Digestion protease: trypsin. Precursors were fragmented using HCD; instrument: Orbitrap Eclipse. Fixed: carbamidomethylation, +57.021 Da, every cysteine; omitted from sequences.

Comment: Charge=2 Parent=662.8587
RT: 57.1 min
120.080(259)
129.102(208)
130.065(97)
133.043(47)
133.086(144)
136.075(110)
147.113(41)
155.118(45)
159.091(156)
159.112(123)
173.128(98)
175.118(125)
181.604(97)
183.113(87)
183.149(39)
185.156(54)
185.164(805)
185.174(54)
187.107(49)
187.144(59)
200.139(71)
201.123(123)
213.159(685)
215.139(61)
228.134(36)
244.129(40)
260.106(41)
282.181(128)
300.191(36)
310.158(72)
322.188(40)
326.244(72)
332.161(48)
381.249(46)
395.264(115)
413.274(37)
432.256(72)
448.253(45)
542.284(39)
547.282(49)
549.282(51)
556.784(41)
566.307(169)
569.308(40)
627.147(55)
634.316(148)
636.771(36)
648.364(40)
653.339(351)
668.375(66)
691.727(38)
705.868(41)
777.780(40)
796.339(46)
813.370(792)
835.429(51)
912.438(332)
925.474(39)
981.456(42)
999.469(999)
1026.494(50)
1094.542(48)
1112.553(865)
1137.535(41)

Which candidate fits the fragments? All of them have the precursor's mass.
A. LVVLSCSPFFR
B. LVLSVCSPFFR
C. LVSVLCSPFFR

Select B (LVLSVCSPFFR). Ion types: b and y; matched: 8 for A, 12 for B and 9 for C.

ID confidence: high
Peak labels: imm F (120.080), imm C(cam) (133.043), internal SV-CO (159.112), internal LS-CO (173.128), y_1 (175.118), internal LS-H2O (183.113), a_2 (185.164), internal SV (187.107), internal LS (201.123), b_2 (213.159), internal VC (260.106), internal VLS-H2O (282.181), internal VLS (300.191), y_2 (322.188), b_3 (326.244), internal SPF (332.161), b_4-H2O (395.264), b_4 (413.274), y_4-NH3 (549.282), y_9 2+ (556.784), y_4 (566.307), y_5 (653.339), y_6-NH3 (796.339), y_6 (813.370), y_7 (912.438), y_8-H2O (981.456), y_8 (999.469), y_9-H2O (1094.542), y_9 (1112.553)